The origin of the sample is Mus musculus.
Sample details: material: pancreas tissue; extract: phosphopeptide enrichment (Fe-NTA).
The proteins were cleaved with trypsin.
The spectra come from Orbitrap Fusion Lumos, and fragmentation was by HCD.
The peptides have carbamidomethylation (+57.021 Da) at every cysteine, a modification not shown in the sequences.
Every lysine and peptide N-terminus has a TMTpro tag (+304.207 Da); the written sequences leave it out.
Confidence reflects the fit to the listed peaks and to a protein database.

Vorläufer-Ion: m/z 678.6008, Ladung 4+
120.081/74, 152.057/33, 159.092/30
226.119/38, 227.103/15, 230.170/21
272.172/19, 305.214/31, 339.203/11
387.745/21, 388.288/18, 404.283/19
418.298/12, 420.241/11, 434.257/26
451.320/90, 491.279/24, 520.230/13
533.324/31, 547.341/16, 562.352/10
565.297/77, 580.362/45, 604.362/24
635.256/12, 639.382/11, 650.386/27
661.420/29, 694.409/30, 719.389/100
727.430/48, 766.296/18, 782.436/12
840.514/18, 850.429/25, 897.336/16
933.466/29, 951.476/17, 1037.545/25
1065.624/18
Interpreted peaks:
ion	m/z
y1	451.320
y2	580.362
y3	727.430
y4	840.514
y6	1065.624
b1	420.241
b2	491.279
b3	604.362
b4	719.389
b5	850.429
b6	951.476
y2-H2O	562.352
b6-H2O	933.466
int QP	226.119
int PQL	339.203
F immonium	120.081
tag ion	305.214
Call: DALDMTFGFTDQPQLFEK
Est. probability: 99%
Modifications: only the fixed ones
Elemental formula: C111[13C]14H189N23[15N]4O37S
Calculated monoisotopic mass: 2710.3809 Da
Explained intensity: 54%
Bonds covered: 11 of 17
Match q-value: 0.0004
From protein: Protein disulfide-isomerase A2 (Pdia2, D3Z6P0)
Position in protein: 199-216
Taxon: Mus musculus
Observed mass: 2710.374 Da
Order taken from the database: F7-Q12, P13-Q14